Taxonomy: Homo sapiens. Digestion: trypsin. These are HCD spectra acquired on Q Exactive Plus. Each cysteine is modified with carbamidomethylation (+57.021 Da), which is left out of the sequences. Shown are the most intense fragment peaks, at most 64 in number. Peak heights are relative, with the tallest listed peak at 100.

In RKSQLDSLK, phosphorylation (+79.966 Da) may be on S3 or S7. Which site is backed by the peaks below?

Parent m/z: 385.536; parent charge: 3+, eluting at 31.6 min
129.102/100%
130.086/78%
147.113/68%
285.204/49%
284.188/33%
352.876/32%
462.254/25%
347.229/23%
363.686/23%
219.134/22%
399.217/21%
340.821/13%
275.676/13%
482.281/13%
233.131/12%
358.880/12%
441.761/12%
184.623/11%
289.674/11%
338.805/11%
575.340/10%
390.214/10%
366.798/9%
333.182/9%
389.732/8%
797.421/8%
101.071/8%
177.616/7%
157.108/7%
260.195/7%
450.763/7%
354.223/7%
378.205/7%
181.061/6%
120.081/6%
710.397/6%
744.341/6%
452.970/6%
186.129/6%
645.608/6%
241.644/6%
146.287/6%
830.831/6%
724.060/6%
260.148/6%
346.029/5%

The modified site is S3, giving RKS[Phospho]QLDSLK. Modification at S3 explains y3+ at 347.229, y4+ at 462.254 and y5+ at 575.340; modification at S7 does not.

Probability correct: 99%
Assigned peaks:
| m/z | ion |
|---|---|
| 147.113 | y1+ |
| 260.195 | y2+ |
| 347.229 | y3+ |
| 462.254 | y4+ |
| 575.340 | y5+ |
| 285.204 | b2+ |
| 129.102 | y1-H2O+ |
| 130.086 | y1-NH3+ |
| 450.763 | y8-H3PO4++ |
| 354.223 | b3-H3PO4+ |
| 177.616 | b3-H3PO4++ |
| 482.281 | b4-H3PO4+ |
| 241.644 | b4-H3PO4++ |
| 710.397 | b6-H3PO4+ |
| 797.421 | b7-H3PO4+ |
| 399.217 | b7-H3PO4++ |
| 352.876 | precursor-H3PO4+++ |
| 101.071 | immonium Q |